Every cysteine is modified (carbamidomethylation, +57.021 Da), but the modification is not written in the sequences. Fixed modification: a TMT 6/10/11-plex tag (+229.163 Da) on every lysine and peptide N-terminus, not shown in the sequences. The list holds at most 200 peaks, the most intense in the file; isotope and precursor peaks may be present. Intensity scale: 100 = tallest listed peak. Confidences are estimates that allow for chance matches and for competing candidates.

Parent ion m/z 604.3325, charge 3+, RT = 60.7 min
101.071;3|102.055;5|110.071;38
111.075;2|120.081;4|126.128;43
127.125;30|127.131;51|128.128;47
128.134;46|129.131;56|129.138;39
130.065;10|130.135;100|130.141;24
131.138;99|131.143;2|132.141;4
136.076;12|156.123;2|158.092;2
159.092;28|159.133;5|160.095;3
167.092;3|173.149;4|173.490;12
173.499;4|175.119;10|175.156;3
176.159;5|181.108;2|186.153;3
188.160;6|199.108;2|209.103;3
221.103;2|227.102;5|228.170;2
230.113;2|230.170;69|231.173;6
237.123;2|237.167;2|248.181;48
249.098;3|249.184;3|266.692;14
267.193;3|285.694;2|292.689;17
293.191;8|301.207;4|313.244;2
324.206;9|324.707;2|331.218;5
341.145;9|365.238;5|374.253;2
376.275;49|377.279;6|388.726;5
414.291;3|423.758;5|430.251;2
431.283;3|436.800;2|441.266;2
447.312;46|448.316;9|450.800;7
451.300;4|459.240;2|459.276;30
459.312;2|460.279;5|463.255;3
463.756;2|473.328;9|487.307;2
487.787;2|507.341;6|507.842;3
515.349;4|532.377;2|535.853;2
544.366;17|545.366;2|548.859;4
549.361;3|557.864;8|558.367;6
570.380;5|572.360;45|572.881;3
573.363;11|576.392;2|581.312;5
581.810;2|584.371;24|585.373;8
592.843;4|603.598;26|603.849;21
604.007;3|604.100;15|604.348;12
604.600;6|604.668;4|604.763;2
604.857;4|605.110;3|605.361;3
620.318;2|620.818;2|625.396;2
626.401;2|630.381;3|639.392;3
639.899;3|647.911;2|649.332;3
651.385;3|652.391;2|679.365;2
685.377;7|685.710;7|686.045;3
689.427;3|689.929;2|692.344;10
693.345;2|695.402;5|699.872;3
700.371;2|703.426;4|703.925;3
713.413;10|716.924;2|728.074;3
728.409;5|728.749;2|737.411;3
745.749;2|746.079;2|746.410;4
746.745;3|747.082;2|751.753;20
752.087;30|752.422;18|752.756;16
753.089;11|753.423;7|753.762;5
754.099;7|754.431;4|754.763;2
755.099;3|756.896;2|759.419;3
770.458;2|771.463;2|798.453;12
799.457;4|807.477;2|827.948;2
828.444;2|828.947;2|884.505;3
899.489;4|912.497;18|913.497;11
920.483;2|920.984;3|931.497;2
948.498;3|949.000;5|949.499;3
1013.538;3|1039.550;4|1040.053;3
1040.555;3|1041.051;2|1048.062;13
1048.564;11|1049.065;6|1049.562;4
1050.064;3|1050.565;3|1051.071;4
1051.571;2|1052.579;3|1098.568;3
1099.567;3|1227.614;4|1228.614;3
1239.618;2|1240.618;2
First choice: TQIPENWEHAK
Posterior probability: 99%
Modified residues: only the fixed ones
Formula: C76[13C]8H129N19[15N]2O23
Calculated monoisotopic mass: 1809.9779 Da
Precursor mass error: -1.2 ppm
Intensity explained: 61%
Cleavages seen: 9 of 10
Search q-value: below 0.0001
Observed mass: 1809.976 Da
Stretches of unproven order: P4-E5
Marked peaks: Q immonium (101.071), E immonium (102.055), H immonium (110.071), H immonium isotope (111.075), reporter (126.128), reporter (127.125), reporter (127.131), reporter (128.128), reporter (128.134), reporter (129.131), reporter (129.138), reporter (130.135), reporter (130.141), reporter (131.138), reporter (131.143), reporter isotope (132.141), W immonium (159.092), W immonium isotope (160.095), int HA-CO (181.108), int PE-CO (199.108), int HA (209.103), int PE (227.102), tag ion (230.170), tag ion isotope (231.173), y3 2+ (292.689), y3 2+ isotope (293.191), b1 (331.218), int PEN (341.145), y1 (376.275), y1 isotope (377.279), a2 (431.283), b2-H2O (441.266), y2 (447.312), y2 isotope (448.316), b2 (459.276), b2 isotope (460.279), a3 (544.366), a3 isotope (545.366), b3 (572.360), b3 isotope (573.363), y3 (584.371), y3 isotope (585.373), y8 2+ (620.318), y8 2+ isotope (620.818), y4-H2O (695.402), y4 (713.413), a5 (770.458), b5 (798.453), b5 isotope (799.457), a6 (884.505), y5 (899.489), b6 (912.497), b6 isotope (913.497), y6 (1013.538), b7 (1098.568), b7 isotope (1099.567), b8 (1227.614), b8 isotope (1228.614), y8 (1239.618), y8 isotope (1240.618)

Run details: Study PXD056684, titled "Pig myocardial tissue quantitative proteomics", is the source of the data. Source organism: Sus scrofa domesticus. Recorded for this sample: strain: Large White; material: myocardial tissue. Protease: trypsin. MS instrument: Orbitrap Fusion | fragmentation: HCD.